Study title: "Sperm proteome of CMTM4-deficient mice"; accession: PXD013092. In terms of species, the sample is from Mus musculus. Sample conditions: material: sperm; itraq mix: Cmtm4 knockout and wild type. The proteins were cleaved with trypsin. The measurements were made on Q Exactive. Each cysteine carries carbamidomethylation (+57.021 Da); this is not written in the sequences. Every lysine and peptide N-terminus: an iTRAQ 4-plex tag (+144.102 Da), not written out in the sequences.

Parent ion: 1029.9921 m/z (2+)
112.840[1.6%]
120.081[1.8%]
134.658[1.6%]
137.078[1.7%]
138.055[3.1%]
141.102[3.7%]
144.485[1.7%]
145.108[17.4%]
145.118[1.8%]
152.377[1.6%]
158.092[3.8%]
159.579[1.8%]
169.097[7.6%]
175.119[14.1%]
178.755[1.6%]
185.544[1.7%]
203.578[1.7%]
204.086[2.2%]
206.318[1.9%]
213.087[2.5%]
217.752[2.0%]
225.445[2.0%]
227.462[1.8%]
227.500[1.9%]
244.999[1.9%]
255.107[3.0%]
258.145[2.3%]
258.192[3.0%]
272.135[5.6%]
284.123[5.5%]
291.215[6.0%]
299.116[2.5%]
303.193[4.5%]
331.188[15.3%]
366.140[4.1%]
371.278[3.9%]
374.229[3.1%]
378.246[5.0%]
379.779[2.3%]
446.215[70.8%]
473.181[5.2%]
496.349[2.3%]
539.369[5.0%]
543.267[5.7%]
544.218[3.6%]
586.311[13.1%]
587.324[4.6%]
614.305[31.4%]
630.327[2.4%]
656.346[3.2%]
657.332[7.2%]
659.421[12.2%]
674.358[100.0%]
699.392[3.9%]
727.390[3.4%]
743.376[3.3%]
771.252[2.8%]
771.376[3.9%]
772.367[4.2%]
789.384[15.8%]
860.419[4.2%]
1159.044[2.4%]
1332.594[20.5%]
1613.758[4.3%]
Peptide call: WDPAIPSCQADSGLQNR [99%]
PTMs: only the fixed ones
Monoisotopic mass: 2057.9711 Da
Share of listed intensity explained: 79%
Backbone bonds with an ion: 10 of 16
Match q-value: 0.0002
Protein: Zona pellucida sperm-binding protein 3 receptor (Zp3r, Q60736)
Position in protein: 404-420
Taxon: Mus musculus
Precursor neutral mass: 2057.970 Da
Order taken from the database: P6-Q9, G13-N16
Fragment assignments:
175.119	y1
587.324	y5
674.358	y6
789.384	y7
860.419	y8
1332.594	y12
1613.758	y15
331.188	b1
446.215	b2
543.267	b3
614.305	b4
727.390	b5
158.092	y1-NH3
272.135	y2-NH3
656.346	y6-H2O
657.332	y6-NH3
771.376	y7-H2O
303.193	a1
586.311	a4
699.392	a5
141.102	int. PA-CO
169.097	int. PA
213.087	int. DP
258.145	int. SGL
284.123	int. DPA
473.181	int. PSCQ
544.218	int. PSCQA
145.108	whole tag